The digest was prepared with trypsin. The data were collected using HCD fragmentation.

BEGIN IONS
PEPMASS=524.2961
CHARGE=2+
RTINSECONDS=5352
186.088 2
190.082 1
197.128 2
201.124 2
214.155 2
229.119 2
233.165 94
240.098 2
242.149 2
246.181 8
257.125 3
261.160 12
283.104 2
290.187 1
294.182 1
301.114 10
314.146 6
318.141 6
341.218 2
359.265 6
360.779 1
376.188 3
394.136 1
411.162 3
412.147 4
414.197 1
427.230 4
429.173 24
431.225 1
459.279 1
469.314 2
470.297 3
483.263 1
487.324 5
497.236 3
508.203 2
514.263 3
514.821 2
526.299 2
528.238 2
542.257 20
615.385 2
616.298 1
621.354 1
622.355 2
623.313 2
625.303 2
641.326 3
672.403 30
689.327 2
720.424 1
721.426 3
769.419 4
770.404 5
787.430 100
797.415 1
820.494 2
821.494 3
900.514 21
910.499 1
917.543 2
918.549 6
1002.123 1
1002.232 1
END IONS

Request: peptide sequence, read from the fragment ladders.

From precursor m/z 524.2961 and charge 2+, the neutral mass comes to 1046.578 Da.

y ladder, starting at 19.018 for water plus a proton, read from the C-terminus:
y2 246.181: +227.163 = a gap that may be K + V (this step gives no order)
y3 359.265: +113.084 = L/I
y4 487.324: +128.059 = Q
y5 615.385: +128.061 = Q
y6 672.403: +57.018 = G
y7 787.430: +115.027 = D
y8 900.514: +113.084 = L/I
The last y ion falls 147.07 short of MH+, which corresponds to F

We read the b series from the N-terminus, starting from a proton (1.007):
b2 261.160: +260.153 = a gap that may be F + L/I (this step gives no order)
b3 376.188: +115.028 = D
b? 689.327: +313.139 = a stretch of undetermined residues
Delta (MH+ - H2O - last b): 340.25 = a stretch of undetermined residues

Reading, N- to C-terminus: FLDGQQL(227.163 Da) (unresolved stretches are given as masses). Mass does not tell L from I, so L stands for either.

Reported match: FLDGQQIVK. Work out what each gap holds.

The gap of 227.163 is VK, calculated 227.163.
Total: 1046.576 Da calculated, 1046.578 Da from the precursor.

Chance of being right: 0.99
Peak identities: 186.088 [GQ internal], 201.124 [LD-CO internal], 214.155 [QI-CO internal], 229.119 [LD internal], 233.165 [a2], 242.149 [QI internal], 246.181 [y2], 257.125 [QQ internal], 261.160 [b2], 301.114 [DGQ internal], 314.146 [GQQ internal], 341.218 [QIV internal], 359.265 [y3], 376.188 [b3], 414.197 [LDGQ internal], 427.230 [GQQI internal], 429.173 [DGQQ internal], 469.314 [y4-H2O], 470.297 [y4-NH3], 487.324 [y4], 615.385 [y5], 672.403 [y6], 689.327 [b6], 769.419 [y7-H2O], 770.404 [y7-NH3], 787.430 [y7], 900.514 [y8]